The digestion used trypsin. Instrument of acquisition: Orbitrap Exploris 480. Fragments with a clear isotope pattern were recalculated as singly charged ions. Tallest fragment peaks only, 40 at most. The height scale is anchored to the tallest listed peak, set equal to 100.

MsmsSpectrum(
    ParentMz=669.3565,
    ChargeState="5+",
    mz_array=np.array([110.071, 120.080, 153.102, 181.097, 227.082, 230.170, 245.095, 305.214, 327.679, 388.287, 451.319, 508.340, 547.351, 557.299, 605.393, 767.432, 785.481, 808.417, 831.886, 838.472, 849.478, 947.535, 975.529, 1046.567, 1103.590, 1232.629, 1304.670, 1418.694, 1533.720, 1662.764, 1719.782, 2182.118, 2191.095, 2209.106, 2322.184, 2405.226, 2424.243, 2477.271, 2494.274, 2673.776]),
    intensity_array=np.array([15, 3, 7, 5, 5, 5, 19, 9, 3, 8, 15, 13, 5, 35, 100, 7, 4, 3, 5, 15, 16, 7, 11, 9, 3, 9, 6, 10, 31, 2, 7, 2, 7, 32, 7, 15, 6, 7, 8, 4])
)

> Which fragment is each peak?
- Imm-H, 110.071
- PM[+15.9949] internal, 245.095
- intact tag, 305.214
- b3++, 327.679
- y1+, 451.319
- y2+, 508.340
- GGK[+304.2071] internal, 547.351
- b2+, 557.299
- y3+, 605.393
- b4+, 767.432
- y5-CH4SO+, 785.481
- b18+++, 808.417
- b13++, 831.886
- b5+, 838.472
- y5+, 849.478
- a6+, 947.535
- b6+, 975.529
- b7+, 1046.567
- b8+, 1103.590
- b9+, 1232.629
- b11+, 1418.694
- b12+, 1533.720
- b13+, 1662.764
- b14+, 1719.782
- b16-H2O+, 2191.095
- b16+, 2209.106
- b17+, 2322.184
- b18-H2O+, 2405.226
- b19+, 2494.274

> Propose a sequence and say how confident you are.
[+304.2071]-HDPLAHAGEADDEGGK[+304.2071]LTAPM[+15.9949]PGK[+304.2071]
Confidence: near certain, 99%
Close rivals: n/a

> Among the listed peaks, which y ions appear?
y1, y2, y3 and y5.